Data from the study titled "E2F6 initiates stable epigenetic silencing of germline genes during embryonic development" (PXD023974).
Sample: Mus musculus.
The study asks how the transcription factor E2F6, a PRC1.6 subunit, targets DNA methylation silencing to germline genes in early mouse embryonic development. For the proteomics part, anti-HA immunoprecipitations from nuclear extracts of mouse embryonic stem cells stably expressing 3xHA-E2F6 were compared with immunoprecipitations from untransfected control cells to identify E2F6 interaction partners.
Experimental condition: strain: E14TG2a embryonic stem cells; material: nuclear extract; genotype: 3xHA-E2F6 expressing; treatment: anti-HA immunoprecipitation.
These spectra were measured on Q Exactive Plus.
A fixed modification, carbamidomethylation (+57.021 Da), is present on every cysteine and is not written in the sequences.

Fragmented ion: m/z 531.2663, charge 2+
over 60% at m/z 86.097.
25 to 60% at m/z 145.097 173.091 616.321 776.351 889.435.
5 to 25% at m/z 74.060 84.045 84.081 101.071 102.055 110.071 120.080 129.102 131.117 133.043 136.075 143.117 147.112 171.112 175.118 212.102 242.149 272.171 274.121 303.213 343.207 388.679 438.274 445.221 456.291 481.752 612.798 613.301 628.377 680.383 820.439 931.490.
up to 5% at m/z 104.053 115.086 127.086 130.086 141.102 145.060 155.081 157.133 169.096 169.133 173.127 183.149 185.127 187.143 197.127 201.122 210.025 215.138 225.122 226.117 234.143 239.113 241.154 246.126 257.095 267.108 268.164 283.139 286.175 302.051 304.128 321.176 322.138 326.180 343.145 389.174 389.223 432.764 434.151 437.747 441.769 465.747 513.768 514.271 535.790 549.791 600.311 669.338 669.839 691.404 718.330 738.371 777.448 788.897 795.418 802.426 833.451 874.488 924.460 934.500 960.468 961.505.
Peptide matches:
1. TALCCLPAR (confidence 99%)
Protein's organism: Mus musculus
Order not fixed by the main ion series: P7-A8
Ions assigned: y1 (175.118), y3 (343.207), y4 (456.291), y5 (616.321), y6 (776.351), y6(2+) (388.679), y7 (889.435), y7(2+) (445.221), y8 (960.468), b2 (173.091), b3 (286.175), y3-17 (326.180), y4-18 (438.274), b2-18 (155.081), b3-18 (268.164), a1 (74.060), a2 (145.097), int(PA-28) (141.102), int(AL-28) (157.133), int(PA) (169.096), int(AL) (185.127), int(LC-28) (246.126), int(LC) (274.121), int(LCC) (434.151), immonium L/I (86.097), immonium C(cam) (133.043), y6(2+)+i (389.174)